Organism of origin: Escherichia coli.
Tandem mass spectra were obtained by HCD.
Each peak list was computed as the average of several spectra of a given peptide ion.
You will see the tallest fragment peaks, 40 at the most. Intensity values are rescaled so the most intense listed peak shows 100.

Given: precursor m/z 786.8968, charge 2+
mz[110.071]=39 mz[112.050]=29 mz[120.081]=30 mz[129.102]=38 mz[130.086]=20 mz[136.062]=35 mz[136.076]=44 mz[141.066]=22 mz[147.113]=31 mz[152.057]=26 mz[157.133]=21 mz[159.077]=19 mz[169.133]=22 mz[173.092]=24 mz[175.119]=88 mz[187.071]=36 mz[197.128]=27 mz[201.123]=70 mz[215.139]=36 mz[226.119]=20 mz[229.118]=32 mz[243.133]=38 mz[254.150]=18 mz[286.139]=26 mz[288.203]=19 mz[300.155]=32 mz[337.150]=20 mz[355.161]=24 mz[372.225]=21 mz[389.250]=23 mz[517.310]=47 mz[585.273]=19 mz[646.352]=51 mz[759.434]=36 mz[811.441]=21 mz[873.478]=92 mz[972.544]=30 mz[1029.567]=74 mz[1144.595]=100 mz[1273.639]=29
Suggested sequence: ADLEN(deam)GVNLEQTIR - 99%
Formula: C65H109N19O26 | Calculated monoisotopic mass: 1571.7791 Da | Explained intensity: 63% | Bonds covered: 12 of 13 | From protein: Formate acetyltransferase 1 (pflB, P09373) | Protein's organism: Escherichia coli | Order not fixed by the main ion series: A1-D2
What each peak is:
  175.119 y1 +R
  288.203 y2 +I
  389.250 y3 +T
  517.310 y4 +Q
  646.352 y5 +E
  759.434 y6 +L
  873.478 y7 +N
  972.544 y8 +V
  1029.567 y9 +G
  1144.595 y10 +N(deam)
  1273.639 y11 +E
  187.071 b2 +AD
  300.155 b3 +L
  372.225 y3-NH3
  159.077 a2
  197.128 internal TI-H2O
  201.123 internal DL-CO
  215.139 internal TI
  229.118 internal DL
  243.133 internal LE